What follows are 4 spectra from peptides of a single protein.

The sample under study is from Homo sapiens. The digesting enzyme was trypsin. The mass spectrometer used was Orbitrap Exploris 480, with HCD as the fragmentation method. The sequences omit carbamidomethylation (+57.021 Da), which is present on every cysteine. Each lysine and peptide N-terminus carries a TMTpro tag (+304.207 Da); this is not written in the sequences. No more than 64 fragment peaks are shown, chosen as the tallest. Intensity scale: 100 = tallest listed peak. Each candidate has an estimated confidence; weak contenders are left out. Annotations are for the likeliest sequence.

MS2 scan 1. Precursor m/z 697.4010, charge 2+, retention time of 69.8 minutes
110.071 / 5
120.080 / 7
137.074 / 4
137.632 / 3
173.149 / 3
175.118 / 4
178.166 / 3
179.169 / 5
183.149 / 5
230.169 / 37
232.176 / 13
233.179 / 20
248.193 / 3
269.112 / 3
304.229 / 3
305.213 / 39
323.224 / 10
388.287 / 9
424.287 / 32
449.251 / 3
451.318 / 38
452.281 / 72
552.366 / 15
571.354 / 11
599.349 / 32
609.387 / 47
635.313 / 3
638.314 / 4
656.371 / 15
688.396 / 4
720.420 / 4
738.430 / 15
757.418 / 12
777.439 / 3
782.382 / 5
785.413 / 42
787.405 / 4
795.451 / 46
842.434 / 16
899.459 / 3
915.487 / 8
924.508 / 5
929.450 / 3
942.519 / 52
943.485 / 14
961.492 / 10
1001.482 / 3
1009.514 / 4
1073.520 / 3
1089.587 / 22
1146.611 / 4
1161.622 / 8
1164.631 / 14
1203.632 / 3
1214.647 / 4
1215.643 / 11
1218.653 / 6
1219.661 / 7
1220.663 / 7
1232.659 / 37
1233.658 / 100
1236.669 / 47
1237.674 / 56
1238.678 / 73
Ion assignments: y1 451.318; y2 552.366; y3 609.387; y4 738.430; y5 795.451; y6 942.519; b1 452.281; b2 599.349; b3 656.371; b4 785.413; b5 842.434; b6 943.485; y4-H2O 720.420; y5-H2O 777.439; y6-H2O 924.508; a1 424.287; a2 571.354; a4 757.418; a6 915.487; precursor-H2O 2+ 688.396; F immonium 120.080; cleaved tag 305.213
Best match: FFGEGTK (99%)

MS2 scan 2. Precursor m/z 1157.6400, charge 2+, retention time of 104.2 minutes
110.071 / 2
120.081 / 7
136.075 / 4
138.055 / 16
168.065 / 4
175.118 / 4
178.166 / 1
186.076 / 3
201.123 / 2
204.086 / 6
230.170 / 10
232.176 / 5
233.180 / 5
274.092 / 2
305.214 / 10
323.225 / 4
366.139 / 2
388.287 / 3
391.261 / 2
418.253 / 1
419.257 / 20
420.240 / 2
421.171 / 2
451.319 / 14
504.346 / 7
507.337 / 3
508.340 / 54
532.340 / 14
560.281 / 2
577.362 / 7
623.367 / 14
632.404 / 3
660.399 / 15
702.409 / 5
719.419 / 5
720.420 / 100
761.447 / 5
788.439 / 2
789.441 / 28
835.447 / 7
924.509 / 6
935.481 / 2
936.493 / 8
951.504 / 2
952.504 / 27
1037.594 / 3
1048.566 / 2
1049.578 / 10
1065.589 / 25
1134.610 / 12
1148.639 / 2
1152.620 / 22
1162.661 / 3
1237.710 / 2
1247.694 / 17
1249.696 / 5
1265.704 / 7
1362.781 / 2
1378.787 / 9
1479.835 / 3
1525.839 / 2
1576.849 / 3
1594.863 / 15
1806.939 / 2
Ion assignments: y1 451.319; y2 508.340; y3 623.367; y4 720.420; y5 835.447; y6 936.493; y7 1049.578; y8 1162.661; y9 1249.696; y10 1362.781; y11 1525.839; b1 419.257; b2 532.340; b3 660.399; b4 789.441; b5 952.504; b6 1065.589; b7 1152.620; b8 1265.704; b9 1378.787; b10 1479.835; b11 1594.863; b13 1806.939; y4-H2O 702.409; b5-NH3 935.481; b6-NH3 1048.566; b7-H2O 1134.610; b8-H2O 1247.694; b11-H2O 1576.849; a1 391.261; a2 504.346; a3 632.404; a4 761.447; a5 924.509; a6 1037.594; a8 1237.710; precursor-H2O 2+ 1148.639; int(LS) 201.123; int(QEY) 421.171; Y immonium 136.075; cleaved tag 305.214
Best match: NIQEYLSILTDPDGK (99%)

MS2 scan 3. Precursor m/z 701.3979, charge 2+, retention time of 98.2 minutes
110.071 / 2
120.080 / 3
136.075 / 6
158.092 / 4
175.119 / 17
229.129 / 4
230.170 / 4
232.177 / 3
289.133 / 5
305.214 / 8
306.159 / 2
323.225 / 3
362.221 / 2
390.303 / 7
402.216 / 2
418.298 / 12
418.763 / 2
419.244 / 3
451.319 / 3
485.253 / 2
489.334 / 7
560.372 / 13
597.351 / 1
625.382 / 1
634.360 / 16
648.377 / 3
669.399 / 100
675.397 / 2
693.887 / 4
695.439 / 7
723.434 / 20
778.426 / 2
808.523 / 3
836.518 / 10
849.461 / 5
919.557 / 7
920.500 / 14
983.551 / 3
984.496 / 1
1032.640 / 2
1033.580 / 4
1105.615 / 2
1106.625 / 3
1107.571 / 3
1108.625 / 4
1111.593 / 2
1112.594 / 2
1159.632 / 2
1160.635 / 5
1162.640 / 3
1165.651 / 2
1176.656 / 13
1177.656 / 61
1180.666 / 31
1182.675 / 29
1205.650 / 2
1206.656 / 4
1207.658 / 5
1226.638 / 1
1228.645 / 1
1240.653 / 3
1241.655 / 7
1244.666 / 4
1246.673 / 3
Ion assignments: y1 175.119; y2 306.159; y3 419.244; y8 984.496; b1 418.298; b2 489.334; b3 560.372; b4 723.434; b5 836.518; b6 983.551; y1-NH3 158.092; y2-NH3 289.133; y3-NH3 402.216; y6-CH4SO 778.426; y7-CH4SO 849.461; y8-CH4SO 920.500; b6-CH4SO 919.557; b7-CH4SO 1032.640; a1 390.303; a4 695.439; a5 808.523; precursor-CH4SO 2+ 669.399; Y immonium 136.075; cleaved tag 305.214
Best match: LAAYLM(+15.99)LMR (99%)

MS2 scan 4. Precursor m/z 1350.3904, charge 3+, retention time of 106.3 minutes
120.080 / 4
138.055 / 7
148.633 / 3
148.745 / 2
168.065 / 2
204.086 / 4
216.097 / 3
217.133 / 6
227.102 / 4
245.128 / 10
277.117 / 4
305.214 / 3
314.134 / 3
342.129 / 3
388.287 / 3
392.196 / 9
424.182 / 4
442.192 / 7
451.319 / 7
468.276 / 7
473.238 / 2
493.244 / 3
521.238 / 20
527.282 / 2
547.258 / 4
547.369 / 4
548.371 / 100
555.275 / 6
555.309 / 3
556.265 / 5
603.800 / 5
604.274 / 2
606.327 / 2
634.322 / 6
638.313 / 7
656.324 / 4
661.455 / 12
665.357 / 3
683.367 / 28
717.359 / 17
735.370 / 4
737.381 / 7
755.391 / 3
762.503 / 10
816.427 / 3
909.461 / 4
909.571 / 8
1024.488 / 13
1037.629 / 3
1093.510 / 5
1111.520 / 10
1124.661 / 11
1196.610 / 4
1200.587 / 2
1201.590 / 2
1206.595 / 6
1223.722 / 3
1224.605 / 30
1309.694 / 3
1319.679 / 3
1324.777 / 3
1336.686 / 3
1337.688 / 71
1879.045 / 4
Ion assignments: y1 451.319; y2 548.371; y3 661.455; y4 762.503; y5 909.571; y6 1037.629; y7 1124.661; y8 1223.722; y9 1324.777; y14 1879.045; b1 468.276; b2 555.309; b3 683.367; b5 909.461; b6 1024.488; b7 1111.520; b8 1224.605; b9 1337.688; b3-H2O 665.357; b7-H2O 1093.510; b8-H2O 1206.595; b9-H2O 1319.679; a8 1196.610; a9 1309.694; int(SQ) 216.097; int(PF-CO) 217.133; int(PE) 227.102; int(PF) 245.128; int(FE) 277.117; int(PES) 314.134; int(PED) 342.129; int(PFF) 392.196; int(FFE) 424.182; int(SQPE) 442.192; int(PFFE) 521.238; int(PESQL) 555.275; int(PFFEI) 634.322; int(PESQLT) 656.324; int(PFFEIT) 735.370; F immonium 120.080; cleaved tag 305.214
Best match: YSQPEDSLIPFFEITVPESQLTVSQFTLPK (99%)

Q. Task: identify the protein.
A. Apolipoprotein B-100 (APOB, P04114).